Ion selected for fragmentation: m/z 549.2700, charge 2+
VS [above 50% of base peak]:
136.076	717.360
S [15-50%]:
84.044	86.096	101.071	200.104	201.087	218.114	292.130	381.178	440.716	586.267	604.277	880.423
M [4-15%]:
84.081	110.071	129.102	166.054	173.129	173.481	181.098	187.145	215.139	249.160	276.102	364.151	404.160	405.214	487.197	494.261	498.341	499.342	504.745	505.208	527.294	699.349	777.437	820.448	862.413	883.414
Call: M[Oxidation]QQTVIYQA (very strong)
Modifications: oxidation on M1 | Calculated mass: 1096.5223 Da | Intensity explained: 74% | Neutral mass: 1096.525 Da
Annotated peaks: 136.076 is imm Y | 717.360 is b6 | 86.096 is imm L/I | 292.130 is int YQ | 604.277 is b5 | 84.044 is imm Q-NH3 | 101.071 is imm Q | 381.178 is y3 | 586.267 is b5-H2O | 880.423 is b7 | 200.104 is y2-H2O | 218.114 is y2 | 201.087 is y2-NH3 | 276.102 is b2 | 487.197 is b4-H2O | 699.349 is b6-H2O | 404.160 is b3 | 364.151 is y3-NH3 | 505.208 is b4 | 494.261 is y4 | 862.413 is b7-H2O | 405.214 is int IYQ

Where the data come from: This one is from Homo sapiens. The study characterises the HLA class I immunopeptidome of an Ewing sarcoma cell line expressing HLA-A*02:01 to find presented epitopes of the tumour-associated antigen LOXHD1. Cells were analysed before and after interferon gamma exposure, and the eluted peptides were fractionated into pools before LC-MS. There was no protease digestion in this experiment. Peptides were fragmented with HCD and the spectra were recorded on Orbitrap Fusion.